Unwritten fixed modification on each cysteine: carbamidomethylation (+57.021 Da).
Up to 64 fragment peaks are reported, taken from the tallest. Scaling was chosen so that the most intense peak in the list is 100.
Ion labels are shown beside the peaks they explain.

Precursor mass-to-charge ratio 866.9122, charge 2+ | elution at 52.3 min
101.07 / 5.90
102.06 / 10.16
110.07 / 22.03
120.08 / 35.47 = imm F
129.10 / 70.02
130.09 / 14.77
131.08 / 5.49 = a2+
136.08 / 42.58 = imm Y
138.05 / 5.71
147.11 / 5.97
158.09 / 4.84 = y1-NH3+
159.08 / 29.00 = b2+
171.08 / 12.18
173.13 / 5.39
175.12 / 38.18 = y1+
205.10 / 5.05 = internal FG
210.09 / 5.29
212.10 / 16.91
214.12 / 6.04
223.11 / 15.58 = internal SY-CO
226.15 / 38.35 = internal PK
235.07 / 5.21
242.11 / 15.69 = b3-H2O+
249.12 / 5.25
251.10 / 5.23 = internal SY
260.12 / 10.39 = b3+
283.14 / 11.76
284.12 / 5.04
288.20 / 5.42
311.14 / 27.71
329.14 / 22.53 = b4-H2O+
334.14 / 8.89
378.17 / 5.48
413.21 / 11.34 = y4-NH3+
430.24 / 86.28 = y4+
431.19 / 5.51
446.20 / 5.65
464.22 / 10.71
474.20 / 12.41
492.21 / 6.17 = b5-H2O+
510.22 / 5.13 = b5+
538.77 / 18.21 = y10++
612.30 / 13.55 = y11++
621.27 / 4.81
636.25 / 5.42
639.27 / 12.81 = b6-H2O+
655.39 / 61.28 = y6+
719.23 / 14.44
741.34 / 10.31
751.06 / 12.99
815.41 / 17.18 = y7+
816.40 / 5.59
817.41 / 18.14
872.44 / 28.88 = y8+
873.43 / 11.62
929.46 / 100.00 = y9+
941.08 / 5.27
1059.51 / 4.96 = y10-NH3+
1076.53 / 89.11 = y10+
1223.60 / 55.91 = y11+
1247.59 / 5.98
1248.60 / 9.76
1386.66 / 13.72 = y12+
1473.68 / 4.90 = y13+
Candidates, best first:
* TGTSYFFGGCPKPASR, 99%
Mods: only the fixed ones
Calculated monoisotopic mass: 1731.8039 Da
Precursor error: +3.4 ppm
Residues the ladder does not order: T1-G2, P11-K12, P13-S15

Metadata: The sample material stems from Homo sapiens. Sample details: material: primary fibroblasts; treatment: interleukin 1-beta; extract: cytoplasmic fraction; method: Q Exactive, data-dependent, label-free. Protease for the digest: trypsin. Tandem mass spectra were obtained by HCD.